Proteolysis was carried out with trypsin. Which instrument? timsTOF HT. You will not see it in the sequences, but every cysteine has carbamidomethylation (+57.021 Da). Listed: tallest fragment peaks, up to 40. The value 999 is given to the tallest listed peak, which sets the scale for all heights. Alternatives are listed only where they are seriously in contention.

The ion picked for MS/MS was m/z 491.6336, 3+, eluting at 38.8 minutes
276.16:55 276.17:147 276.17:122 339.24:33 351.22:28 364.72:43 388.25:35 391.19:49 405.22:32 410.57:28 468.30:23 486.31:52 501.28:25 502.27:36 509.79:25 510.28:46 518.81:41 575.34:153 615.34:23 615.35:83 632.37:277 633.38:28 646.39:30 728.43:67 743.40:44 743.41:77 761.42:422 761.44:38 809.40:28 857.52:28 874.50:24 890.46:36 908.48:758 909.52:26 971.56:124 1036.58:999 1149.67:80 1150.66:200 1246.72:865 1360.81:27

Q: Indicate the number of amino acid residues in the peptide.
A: Number of residues: 12.

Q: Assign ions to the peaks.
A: y2 276.17, y3 391.19, y5 632.37, y6 761.42, y7 908.48, y8 1036.58, y9 1149.67, y9^2+ 575.34, y10 1246.72, y4-18 501.28, y5-17 615.35, y6-18 743.40, y8-18^2+ 509.79, y8-17^2+ 510.28, int. KF 276.17, int. PIK 339.24, int. PIKF 486.31, int. PIKFEL 728.43

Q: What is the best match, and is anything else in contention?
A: LIPIKFELKDTR [firm]